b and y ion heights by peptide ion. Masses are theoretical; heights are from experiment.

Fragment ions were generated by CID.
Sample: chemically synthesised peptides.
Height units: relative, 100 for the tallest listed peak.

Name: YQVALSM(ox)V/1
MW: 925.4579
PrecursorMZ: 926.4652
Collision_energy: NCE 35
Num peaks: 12
265.122 2 y2
292.129 12 b2
352.154 20 y3
391.198 10 b3
462.235 16 b4
465.238 40 y4
536.275 56 y5
575.319 85 b5
635.343 62 y6
662.351 42 b6
763.402 3 y7
809.386 100 b7

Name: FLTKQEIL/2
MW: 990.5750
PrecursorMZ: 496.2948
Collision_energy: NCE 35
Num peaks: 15
245.186 8 y2
261.160 37 b2
362.207 8 b3
366.219 3 y6²⁺
374.229 11 y3
422.761 2 y7²⁺
430.747 83 b7²⁺
490.302 1 b4
502.287 2 y4
618.361 4 b5
630.382 10 y5
731.430 100 y6
747.404 45 b6
844.514 3 y7
860.488 86 b7

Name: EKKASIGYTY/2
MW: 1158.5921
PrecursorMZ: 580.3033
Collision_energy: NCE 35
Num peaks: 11
182.081 33 y1
283.129 100 y2
439.243 17 b8²⁺
457.277 50 b4
489.766 50 b9²⁺
515.782 67 y9²⁺
657.393 33 b6
703.330 33 y6
877.478 50 b8
902.462 50 y8
978.525 17 b9